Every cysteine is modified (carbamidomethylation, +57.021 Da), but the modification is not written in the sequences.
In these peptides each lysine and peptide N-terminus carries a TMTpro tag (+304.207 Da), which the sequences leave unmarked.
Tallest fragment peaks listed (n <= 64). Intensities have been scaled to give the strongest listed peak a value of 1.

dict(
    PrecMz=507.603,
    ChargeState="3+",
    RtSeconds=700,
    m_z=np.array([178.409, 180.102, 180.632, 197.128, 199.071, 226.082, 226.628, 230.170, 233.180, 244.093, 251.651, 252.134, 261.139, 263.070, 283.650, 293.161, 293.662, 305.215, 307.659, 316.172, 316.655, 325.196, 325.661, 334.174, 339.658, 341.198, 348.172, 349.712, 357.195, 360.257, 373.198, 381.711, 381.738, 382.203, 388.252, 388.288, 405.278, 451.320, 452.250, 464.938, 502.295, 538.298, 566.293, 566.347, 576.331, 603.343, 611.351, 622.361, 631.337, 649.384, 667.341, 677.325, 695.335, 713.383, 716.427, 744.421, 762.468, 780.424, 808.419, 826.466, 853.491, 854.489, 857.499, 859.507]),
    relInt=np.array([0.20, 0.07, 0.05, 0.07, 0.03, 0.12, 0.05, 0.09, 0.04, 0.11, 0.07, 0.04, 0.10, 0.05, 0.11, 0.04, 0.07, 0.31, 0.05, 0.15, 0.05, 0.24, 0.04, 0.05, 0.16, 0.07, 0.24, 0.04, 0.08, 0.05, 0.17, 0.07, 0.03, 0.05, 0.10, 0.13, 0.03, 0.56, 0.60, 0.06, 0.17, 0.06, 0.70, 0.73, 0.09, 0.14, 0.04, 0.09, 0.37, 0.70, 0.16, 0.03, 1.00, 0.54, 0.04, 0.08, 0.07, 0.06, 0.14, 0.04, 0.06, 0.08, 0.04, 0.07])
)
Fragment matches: 226.082 int NE-H2O | 244.093 int NE | 263.070 int M(ox)D | 305.215 tag ion | 325.196 y3-CH4SO^2+ | 357.195 y3^2+ | 451.320 y1 | 452.250 b1 | 502.295 b2-CH4SO | 538.298 a2 | 566.293 b2 | 566.347 y2 | 631.337 b3-CH4SO | 649.384 y3-CH4SO | 667.341 a3 | 677.325 b3-H2O | 695.335 b3 | 713.383 y3 | 744.421 b4-CH4SO | 762.468 y4-CH4SO | 780.424 a4 | 808.419 b4 | 826.466 y4
Match: M(ox)NEIM(ox)DK (99%)
Mods: oxidation on M1 and oxidation on M5; Theoretical neutral mass: 1519.7871 Da; Share of listed intensity explained: 68%; Bonds covered: 6 of 6; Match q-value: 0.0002; Species: Homo sapiens

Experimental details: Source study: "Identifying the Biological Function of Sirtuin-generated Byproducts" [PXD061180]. The analysed material came from Homo sapiens. The proteins were cleaved with trypsin. These are HCD spectra acquired on Orbitrap Fusion Lumos.